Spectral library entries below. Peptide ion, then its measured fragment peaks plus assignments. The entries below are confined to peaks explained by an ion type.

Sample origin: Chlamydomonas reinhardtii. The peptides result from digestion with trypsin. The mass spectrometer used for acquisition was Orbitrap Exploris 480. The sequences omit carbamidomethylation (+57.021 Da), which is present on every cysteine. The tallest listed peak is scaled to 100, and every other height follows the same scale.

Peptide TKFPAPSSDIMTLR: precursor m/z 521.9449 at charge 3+
157.097: 6 (internal PS-CO)
169.098: 9 (internal PA)
175.119: 34 (y1)
185.093: 9 (internal PS)
217.135: 8 (internal FP-CO)
230.150: 22 (b2)
245.129: 11 (internal FP)
271.178: 5 (y2-NH3)
288.204: 5 (y2)
316.167: 9 (internal FPA)
359.208: 6 (b3-H2O)
377.219: 16 (b3)
387.152: 21 (internal PSSD)
389.251: 37 (y3)
444.262: 7 (internal KFPA)
474.270: 10 (b4)
510.266: 19 (y9++)
520.292: 100 (y4)
527.300: 5 (b5-H2O)
545.309: 31 (b5)
555.241: 12 (internal PAPSSD)
633.376: 42 (y5)
748.403: 26 (y6)
835.436: 28 (y7)
922.467: 36 (y8)
931.454: 20 (b9)
1001.505: 6 (y9-H2O)
1019.521: 16 (y9)
Match confidence: 99%

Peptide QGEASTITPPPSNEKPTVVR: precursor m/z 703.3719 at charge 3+
158.093: 5 (a2)
168.078: 4 (b2-H2O)
169.062: 4 (b2-NH3)
171.113: 9 (internal TP-CO)
175.120: 15 (y1)
186.088: 7 (b2)
195.114: 5 (internal PP)
199.109: 6 (internal TP)
201.089: 5 (internal EA)
215.140: 4 (internal TI)
258.111: 5 (internal GEA)
297.121: 6 (b3-H2O)
298.104: 17 (b3-NH3)
315.131: 12 (b3)
368.160: 6 (b4-H2O)
369.140: 13 (b4-NH3)
556.239: 4 (b6-H2O)
563.815: 16 (y10++)
571.356: 19 (y5)
612.342: 69 (y11++)
660.868: 100 (y12++)
669.327: 5 (b7-H2O)
697.370: 5 (parent-H2O+++)
697.702: 12 (parent-NH3+++)
699.454: 7 (y6)
711.392: 19 (y13++)
770.369: 9 (b8-H2O)
1126.622: 31 (y10)
1223.676: 29 (y11)
1320.728: 25 (y12)
Match confidence: 99%

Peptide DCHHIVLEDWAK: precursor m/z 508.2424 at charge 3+
159.092: 75 (imm W)
200.140: 29 (y2-H2O)
218.150: 33 (y2)
275.596: 13 (b4++)
332.139: 18 (b5++)
358.163: 16 (internal LED)
381.672: 15 (b6++)
404.231: 23 (y3)
413.126: 21 (b3)
435.156: 12 (internal CHH)
519.259: 19 (y4)
522.190: 34 (a4)
550.183: 100 (b4)
560.252: 12 (b9++)
635.275: 13 (a5)
648.296: 28 (y5)
663.270: 43 (b5)
761.385: 54 (y6)
860.456: 19 (y7)
Match confidence: 99%

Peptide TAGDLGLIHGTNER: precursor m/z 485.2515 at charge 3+
155.082: 7 (b2-H2O)
158.093: 9 (y1-NH3)
173.093: 43 (b2)
175.120: 55 (y1)
223.156: 7 (internal IH-CO)
244.093: 22 (internal NE)
251.151: 10 (internal IH)
284.198: 8 (internal LGL)
304.162: 7 (y2)
343.161: 25 (internal GDLG)
357.170: 42 (y6++)
413.713: 11 (y7++)
498.766: 16 (y9++)
555.309: 13 (y10++)
576.275: 86 (y5)
641.331: 22 (y12++)
641.833: 28 (y12++ 13C)
696.306: 7 (y6-NH3)
713.334: 100 (y6)
826.419: 45 (y7)
939.500: 7 (y8)
996.524: 23 (y9)
Match confidence: 99%